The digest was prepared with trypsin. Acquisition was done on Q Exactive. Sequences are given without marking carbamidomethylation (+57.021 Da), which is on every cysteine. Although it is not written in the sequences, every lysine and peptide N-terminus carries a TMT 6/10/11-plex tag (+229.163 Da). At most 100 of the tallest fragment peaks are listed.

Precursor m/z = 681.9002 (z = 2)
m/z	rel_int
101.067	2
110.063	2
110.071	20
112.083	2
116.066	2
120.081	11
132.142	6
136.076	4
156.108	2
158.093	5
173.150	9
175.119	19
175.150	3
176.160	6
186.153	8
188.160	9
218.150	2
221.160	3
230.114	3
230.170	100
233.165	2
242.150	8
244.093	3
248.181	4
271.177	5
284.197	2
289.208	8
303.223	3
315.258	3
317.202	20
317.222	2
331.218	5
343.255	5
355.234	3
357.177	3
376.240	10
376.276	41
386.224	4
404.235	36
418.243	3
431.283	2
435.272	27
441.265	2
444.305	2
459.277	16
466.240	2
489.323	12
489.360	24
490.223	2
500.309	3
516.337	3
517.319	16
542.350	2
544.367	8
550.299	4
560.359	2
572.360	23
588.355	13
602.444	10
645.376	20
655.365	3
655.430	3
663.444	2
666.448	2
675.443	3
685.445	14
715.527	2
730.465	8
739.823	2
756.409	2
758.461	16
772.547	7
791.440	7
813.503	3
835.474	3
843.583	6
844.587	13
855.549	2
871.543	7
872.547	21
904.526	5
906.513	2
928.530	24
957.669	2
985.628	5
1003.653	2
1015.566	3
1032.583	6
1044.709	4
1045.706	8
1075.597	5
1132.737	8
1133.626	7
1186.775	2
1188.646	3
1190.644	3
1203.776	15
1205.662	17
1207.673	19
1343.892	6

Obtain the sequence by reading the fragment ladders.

Precursor record: m/z 681.9002 | charge 2+ | neutral mass 1361.786 Da.

From the C-terminus, the y series, with water plus one proton (19.018) as its origin:
y1 175.119: +156.101 = R
y3 435.272: +260.153 = perhaps F + L/I (order unknown)
y4 550.299: +115.027 = D
y6 791.440: +241.141 = perhaps L/I + Q (order unknown)
y7 904.526: +113.086 = L/I
y8 1032.583: +128.057 = Q
From the final y ion to the whole peptide (MH+): 330.21 = T with the terminal +229.16

b series from the N-terminal end, starting value H+ (1.007):
b1 331.218: +330.211 = T with the terminal +229.16
b2 459.277: +128.059 = Q
b3 572.360: +113.083 = L/I
b4 685.445: +113.085 = L/I
b5 813.503: +128.058 = Q
b6 928.530: +115.027 = D
b7 1075.597: +147.067 = F
What is left from the last b ion to MH+ less water: 269.19 = perhaps L/I + R (order unknown)

Joining the ladders at b 1075.597 and y 175.119: 113.08 = L/I

The matched peptide is TQIIQDFLR, calculated mass 1361.787 Da. These steps cannot tell L from I.

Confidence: near certain, 99%
What each peak is: 230.170 tag ion | 435.272 y3+ | 928.530 b6+ | 572.360 b3+ | 175.119 y1+ | 459.277 b2+ | 685.445 b4+ | 120.081 F immonium | 544.367 a3+ | 791.440 y6+ | 1032.583 y8+ | 1075.597 b7+ | 331.218 b1+ | 271.177 y2-NH3+ | 158.093 y1-NH3+ | 904.526 y7+ | 550.299 y4+ | 813.503 b5+ | 357.177 int(IQD) | 418.243 y3-NH3+ | 355.234 int(QII) | 303.223 a1+ | 1015.566 y8-NH3+ | 431.283 a2+ | 441.265 b2-H2O+